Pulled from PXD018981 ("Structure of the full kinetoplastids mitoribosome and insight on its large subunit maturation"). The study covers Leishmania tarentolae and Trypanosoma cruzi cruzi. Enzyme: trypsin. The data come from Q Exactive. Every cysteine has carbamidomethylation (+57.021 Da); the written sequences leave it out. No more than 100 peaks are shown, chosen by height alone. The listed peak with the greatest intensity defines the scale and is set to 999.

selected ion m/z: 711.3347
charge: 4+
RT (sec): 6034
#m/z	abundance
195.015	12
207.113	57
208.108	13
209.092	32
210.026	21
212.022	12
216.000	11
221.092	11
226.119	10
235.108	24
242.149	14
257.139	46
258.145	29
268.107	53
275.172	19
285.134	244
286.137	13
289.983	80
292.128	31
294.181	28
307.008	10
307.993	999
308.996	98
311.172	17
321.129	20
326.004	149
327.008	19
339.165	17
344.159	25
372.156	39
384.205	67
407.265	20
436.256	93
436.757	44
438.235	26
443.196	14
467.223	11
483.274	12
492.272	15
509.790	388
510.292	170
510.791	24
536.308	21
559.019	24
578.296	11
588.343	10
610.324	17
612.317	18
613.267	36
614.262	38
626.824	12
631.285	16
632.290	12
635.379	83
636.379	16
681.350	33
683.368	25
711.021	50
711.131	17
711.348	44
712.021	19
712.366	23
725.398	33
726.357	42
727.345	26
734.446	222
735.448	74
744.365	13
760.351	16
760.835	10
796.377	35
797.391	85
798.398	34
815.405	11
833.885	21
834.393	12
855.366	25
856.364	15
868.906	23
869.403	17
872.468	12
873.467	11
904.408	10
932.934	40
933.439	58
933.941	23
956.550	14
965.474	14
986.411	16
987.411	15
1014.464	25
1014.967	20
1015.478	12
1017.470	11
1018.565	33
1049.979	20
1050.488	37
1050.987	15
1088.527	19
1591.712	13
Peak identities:
797.39 b8-H2O
933.44 y8
726.36 b7-H2O
932.93 y17(2+)
372.16 b3-NH3
614.26 b6-NH3
1050.49 y19(2+) iso1
613.27 b6-H2O
796.38 y7
798.40 b8-H2O iso1
681.35 y6
209.09 b2-NH3
727.35 b7-NH3
438.24 y3
1014.46 y18(2+)
868.91 y15(2+)
1049.98 y19(2+)
1014.97 y18(2+) iso1
275.17 y2
1088.53 b11-H2O
869.40 y15(2+) iso1
610.32 y5
631.29 b6
1050.99 y19(2+) iso2
443.20 b4-NH3
208.11 b2-H2O
744.37 b7
632.29 b6 iso1
467.22 y8(2+)
1017.47 b10-H2O
815.41 b8
904.41 y16(2+)
226.12 b2
Potential peptides:
1. QPYANGIAYGAAFADRNEHDATAYQK, very strong
Precursor mass error: -0.3 ppm; Explained intensity: 18%; Bonds covered: 13 of 25; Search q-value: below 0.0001; Protein match: Unspecified product (LtaPh_3101100, A0A640KNS9); Location: 14-39; Measured neutral mass: 2841.310 Da